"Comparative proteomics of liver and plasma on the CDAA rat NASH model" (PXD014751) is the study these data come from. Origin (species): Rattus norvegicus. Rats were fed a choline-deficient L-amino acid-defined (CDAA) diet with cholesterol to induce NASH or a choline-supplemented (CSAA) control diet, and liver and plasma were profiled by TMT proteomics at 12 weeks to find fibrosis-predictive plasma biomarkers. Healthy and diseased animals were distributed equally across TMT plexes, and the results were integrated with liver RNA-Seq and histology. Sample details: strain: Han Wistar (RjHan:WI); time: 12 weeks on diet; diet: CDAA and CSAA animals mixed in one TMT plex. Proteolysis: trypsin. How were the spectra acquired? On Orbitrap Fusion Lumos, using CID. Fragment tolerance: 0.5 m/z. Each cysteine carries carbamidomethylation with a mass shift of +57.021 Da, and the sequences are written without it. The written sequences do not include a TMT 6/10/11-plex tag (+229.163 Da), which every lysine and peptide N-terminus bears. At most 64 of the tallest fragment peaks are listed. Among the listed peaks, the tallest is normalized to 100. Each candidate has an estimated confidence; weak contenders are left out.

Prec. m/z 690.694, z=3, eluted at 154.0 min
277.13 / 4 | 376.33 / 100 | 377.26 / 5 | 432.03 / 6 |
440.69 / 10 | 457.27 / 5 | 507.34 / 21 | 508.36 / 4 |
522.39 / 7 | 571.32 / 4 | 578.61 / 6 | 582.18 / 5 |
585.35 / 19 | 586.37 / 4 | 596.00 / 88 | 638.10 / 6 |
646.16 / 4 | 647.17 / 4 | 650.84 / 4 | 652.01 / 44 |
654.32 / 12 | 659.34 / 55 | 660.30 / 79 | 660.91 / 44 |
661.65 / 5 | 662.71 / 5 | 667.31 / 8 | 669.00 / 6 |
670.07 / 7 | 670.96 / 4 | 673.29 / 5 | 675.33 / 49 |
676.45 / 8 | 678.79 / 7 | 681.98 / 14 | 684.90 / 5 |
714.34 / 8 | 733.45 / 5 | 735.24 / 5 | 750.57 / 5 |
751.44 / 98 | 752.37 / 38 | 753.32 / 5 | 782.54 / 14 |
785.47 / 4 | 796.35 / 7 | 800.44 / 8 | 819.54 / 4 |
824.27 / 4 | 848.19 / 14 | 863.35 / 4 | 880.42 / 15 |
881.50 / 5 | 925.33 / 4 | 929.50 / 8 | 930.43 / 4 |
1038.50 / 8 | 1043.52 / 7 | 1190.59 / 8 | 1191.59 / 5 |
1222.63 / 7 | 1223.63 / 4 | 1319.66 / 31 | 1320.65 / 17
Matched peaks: 376.33 is y1+, 377.26 is y1+ isotope, 440.69 is y5++, 457.27 is b2+, 507.34 is y2+, 508.36 is y2+ isotope, 522.39 is b7++, 571.32 is y7++, 585.35 is b3+, 586.37 is b3+ isotope, 596.00 is b8++, 654.32 is y3+, 660.30 is b9++, 733.45 is y4-H2O+, 751.44 is y4+, 752.37 is y4+ isotope, 782.54 is b11++, 800.44 is b5+, 848.19 is b12++ or y12-H2O++, 880.42 is y5+, 881.50 is y5+ isotope, 929.50 is b6+, 930.43 is b6+ isotope, 1043.52 is b7+, 1190.59 is b8+, 1191.59 is b8+ isotope, 1319.66 is b9+, 1320.65 is b9+ isotope
Sequence: QVQSQENFEPFMK
How sure: confident
Calculated mass: 2069.0658 Da
Protein's organism: Rattus norvegicus
Observed mass: 2069.060 Da
Order not fixed by the main ion series: Q1-V2, S4-Q5